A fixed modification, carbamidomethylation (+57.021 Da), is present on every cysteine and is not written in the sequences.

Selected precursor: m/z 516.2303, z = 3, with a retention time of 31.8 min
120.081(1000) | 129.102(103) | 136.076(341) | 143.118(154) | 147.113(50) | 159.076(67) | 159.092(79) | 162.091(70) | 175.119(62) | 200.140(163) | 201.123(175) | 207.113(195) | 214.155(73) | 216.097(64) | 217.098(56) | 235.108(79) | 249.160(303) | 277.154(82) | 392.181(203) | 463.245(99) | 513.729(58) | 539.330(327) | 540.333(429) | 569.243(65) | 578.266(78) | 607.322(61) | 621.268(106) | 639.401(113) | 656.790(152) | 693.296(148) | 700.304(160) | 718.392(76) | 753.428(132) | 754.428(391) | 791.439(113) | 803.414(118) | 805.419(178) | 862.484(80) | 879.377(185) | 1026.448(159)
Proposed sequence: FSASQFWDDCRK
Match probability: 99%
Could also be: none close
Mods: only the fixed ones
Molecular formula: C68H95N19O21S
Precursor error: +1.3 ppm
Matched intensity: 44%
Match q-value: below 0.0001
Neutral mass: 1545.669 Da
Assigned peaks: 147.11: y1+; 463.25: y3+; 578.27: y4+; 693.30: y5+; 879.38: y6+; 1026.45: y7+; 513.73: y7++; 621.27: y9++; 656.79: y10++; 700.30: y11++; 235.11: b2+; 129.10: y1-H2O+; 569.24: y8-NH3++; 217.10: b2-H2O+; 207.11: a2+; 159.08: internal SA; 216.10: internal SQ; 120.08: immonium F; 159.09: immonium W

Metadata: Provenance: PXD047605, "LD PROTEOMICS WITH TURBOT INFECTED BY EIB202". The origin of the sample is Scophthalmus maximus. Sample details: material: liver lipid droplets; time: 48 hours post-injection; treatment: PBS injection (control). Digested with trypsin. Spectra were acquired by HCD fragmentation; the instrument was Q Exactive HF.